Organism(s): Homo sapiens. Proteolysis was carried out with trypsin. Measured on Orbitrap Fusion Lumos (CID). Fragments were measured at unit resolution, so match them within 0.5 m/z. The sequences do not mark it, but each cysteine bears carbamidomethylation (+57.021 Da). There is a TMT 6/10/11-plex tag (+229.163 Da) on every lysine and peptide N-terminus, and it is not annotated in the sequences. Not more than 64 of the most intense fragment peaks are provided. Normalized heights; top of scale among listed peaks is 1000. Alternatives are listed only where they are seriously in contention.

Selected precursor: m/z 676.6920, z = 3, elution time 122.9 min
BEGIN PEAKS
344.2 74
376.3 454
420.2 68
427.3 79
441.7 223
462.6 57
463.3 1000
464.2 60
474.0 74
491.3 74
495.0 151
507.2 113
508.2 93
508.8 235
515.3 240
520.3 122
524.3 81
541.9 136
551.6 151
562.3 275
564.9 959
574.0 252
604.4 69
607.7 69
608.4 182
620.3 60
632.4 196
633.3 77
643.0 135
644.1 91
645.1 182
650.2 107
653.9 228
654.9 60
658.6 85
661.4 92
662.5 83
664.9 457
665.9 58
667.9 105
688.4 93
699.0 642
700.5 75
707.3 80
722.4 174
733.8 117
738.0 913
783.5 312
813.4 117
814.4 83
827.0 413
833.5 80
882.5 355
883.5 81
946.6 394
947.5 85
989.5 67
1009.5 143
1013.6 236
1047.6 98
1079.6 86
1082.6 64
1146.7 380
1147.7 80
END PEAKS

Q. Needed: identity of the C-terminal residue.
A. Lysine (K).

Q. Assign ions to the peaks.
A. 376.3 y1 +K | 463.3 y2 +S | 562.3 y3 +V | 722.4 y4 +C | 882.5 y5 +C | 441.7 y5^2 | 491.3 y6^2 +V | 1082.6 y7 +T | 541.9 y7^2 | 833.5 b5 | 946.6 b6 +I | 474.0 b6^2 | 1047.6 b7 +T | 524.3 b7^2 | 1146.7 b8 +V | 574.0 b8^2 | 653.9 b9^2 +C | 733.8 b10^2 +C | 783.5 b11^2 +V | 827.0 b12^2 +S | 515.3 b7-H2O^2 | 564.9 b8-H2O^2 | 645.1 b9-H2O^2 | 464.2 y2+i | 883.5 y5+i | 947.5 b6+i | 1147.7 b8+i

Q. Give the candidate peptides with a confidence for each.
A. EVM(ox)DLITVCCVSK
ID confidence: 0.99
Alternatives: n/a

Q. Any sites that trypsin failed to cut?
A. The peptide contains none.

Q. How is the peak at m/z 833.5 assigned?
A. The peak at m/z 833.5 is b5: the first 5 residues (EVMDL), charge 1+.

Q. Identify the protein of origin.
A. Exportin-5 (XPO5, Q9HAV4), residues 968 to 980.